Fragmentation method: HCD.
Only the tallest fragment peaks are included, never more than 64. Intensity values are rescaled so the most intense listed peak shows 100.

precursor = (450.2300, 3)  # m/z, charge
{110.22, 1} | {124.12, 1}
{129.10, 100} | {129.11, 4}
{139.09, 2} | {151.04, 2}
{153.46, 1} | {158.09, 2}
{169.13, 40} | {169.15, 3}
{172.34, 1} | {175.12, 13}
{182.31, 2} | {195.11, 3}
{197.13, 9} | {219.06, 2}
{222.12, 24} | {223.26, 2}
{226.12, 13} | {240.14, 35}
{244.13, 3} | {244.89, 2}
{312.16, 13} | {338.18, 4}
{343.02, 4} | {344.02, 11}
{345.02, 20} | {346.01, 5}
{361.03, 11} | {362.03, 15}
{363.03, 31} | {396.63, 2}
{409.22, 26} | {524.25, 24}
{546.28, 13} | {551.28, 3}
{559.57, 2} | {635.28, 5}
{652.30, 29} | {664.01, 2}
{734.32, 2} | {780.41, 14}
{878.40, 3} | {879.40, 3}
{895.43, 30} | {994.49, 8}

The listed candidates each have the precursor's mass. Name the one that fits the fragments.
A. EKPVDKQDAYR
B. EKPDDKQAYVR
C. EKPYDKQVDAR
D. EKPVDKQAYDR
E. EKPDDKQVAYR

Candidate A: EKPVDKQDAYR.

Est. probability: 90%
Ion assignments: 175.12 is y1; 338.18 is y2; 409.22 is y3; 524.25 is y4; 652.30 is y5; 780.41 is y6; 895.43 is y7; 994.49 is y8; 546.28 is y9(2+); 158.09 is y1-NH3; 635.28 is y5-NH3; 878.40 is y7-NH3; 240.14 is b2-H2O; 551.28 is b5-H2O; 312.16 is PVD internal; 129.11 is immonium R; 879.40 is y7-NH3+i